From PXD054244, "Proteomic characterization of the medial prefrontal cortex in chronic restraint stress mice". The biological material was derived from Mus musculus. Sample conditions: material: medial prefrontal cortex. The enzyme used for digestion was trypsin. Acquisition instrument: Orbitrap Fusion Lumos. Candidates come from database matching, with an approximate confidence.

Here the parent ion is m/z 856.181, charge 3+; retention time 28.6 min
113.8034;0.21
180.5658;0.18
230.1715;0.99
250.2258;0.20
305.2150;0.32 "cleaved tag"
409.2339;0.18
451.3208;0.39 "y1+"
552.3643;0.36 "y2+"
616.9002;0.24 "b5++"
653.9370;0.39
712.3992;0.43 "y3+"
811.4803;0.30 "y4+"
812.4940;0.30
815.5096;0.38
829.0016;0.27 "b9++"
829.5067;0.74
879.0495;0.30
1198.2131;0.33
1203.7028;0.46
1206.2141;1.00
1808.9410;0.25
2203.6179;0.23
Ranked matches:
  (+304.21)-K(+304.21)RPLETPPEVVC(+57.02)TK(+304.21) - fairly high, 90%
Mods: a TMTpro tag on the N-terminus, a TMTpro tag on K1, carbamidomethylation on C12 and a TMTpro tag on K14; Molecular formula: C96[13C]21H199N23[15N]6O31S; Calculated monoisotopic mass: 2565.5134 Da; Matched intensity: 27%; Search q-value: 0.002; Protein match: RNA-binding protein Nova-2 (Nova2, A0A1W2P872); Position in protein: 10-23; Neutral mass: 2565.521 Da; Stretches of unproven order: K1-E5, T6-E9